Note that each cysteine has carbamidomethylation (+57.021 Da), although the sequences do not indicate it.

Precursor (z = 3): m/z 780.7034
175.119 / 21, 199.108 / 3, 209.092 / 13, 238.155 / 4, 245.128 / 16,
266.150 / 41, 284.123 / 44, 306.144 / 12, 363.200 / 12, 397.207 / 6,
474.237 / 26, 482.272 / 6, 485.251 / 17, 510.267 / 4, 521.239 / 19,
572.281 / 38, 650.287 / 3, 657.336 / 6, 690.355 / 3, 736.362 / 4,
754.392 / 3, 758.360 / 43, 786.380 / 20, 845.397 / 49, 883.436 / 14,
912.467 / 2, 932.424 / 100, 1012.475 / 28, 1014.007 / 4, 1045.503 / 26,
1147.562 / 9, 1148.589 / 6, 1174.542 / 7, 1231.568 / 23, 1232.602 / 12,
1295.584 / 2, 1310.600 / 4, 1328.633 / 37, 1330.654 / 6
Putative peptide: EPPPAPFFEPGELSSWSFYR (confidence 99%)
Theoretical neutral mass: 2339.0899 Da; Error: -0.6 ppm; Intensity explained: 89%; Bond coverage: 12 of 19; From protein: Aquaporin PIP1-3 (PIP1-3, Q08733); Taxon: Arabidopsis thaliana
Peak annotations: 175.12 y1, 485.25 y3, 572.28 y4, 758.36 y5, 845.40 y6, 932.42 y7, 1045.50 y8, 1174.54 y9, 1231.57 y10, 1328.63 y11, 736.36 b7, 883.44 b8, 1012.48 b9, 1295.58 b12, 1310.60 y11-H2O, 209.09 b2-H2O, 306.14 b3-H2O, 474.24 b5-H2O, 199.11 a2, 245.13 internal PF, 266.15 internal PPA, 284.12 internal EPG, 363.20 internal PPPA, 397.21 internal PGEL, 510.27 internal PPAPF, 521.24 internal PFFE, 657.34 internal PPAPFF

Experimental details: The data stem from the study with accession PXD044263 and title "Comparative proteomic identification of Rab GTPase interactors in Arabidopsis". The specimen is from Arabidopsis thaliana. Experimental condition: strain: Col-0; material: roots; treatment: naphthyl acetic acid; dose: 5 µM; time: 3 days after treatment (17 days growth); medium: 0.3x Murashige and Skoog, 1% sucrose, liquid; extract: anti-GFP co-immunoprecipitation of crosslinked microsomes. Protease used: trypsin. Run on Q Exactive.